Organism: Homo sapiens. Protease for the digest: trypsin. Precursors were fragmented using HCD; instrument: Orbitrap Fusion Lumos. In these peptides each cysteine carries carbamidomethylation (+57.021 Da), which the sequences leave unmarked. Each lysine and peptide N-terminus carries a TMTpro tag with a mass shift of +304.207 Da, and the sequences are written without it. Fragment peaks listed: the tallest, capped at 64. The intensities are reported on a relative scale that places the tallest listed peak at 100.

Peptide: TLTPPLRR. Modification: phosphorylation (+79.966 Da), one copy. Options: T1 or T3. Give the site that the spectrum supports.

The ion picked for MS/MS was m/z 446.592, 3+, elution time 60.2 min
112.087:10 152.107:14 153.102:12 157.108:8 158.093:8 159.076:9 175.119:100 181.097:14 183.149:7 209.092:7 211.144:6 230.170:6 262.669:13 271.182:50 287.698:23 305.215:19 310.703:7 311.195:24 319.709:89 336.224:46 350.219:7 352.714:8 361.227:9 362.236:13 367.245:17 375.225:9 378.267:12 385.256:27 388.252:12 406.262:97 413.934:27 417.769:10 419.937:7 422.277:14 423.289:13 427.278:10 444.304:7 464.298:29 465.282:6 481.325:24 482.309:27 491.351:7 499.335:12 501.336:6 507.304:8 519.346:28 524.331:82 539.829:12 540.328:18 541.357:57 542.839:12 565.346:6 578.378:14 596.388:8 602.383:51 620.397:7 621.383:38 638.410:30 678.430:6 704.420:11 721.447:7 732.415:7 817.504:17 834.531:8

The modification must be on T3, not on T1, to fit b_1 at 406.262 and b_2 at 519.346. The residue carrying it is T3: TLT[Phospho]PPLRR.

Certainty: almost certain
Matched peaks: R-NH3 immonium 112.087; y_1-H2O 157.108; y_1-NH3 158.093; y_1 175.119; internal-PL-CO 183.149; internal-PL 211.144; y_4-NH3²⁺ 262.669; y_4²⁺ 271.182; intact tag 305.215; y_5-NH3²⁺ 311.195; y_5²⁺ 319.709; y_6-H3PO4²⁺ 361.227; internal-PLR 367.245; a_1 378.267; b_1 406.262; precursor-H3PO4³⁺ 413.934; y_7-H3PO4²⁺ 417.769; y_3-NH3 427.278; y_3 444.304; internal-PPLR 464.298; a_2 491.351; b_2-H2O 501.336; b_2 519.346; y_4-NH3 524.331; y_4 541.357; b_3-H3PO4 602.383; y_5-NH3 621.383; y_5 638.410; y_6-H3PO4 721.447; y_7-H3PO4 834.531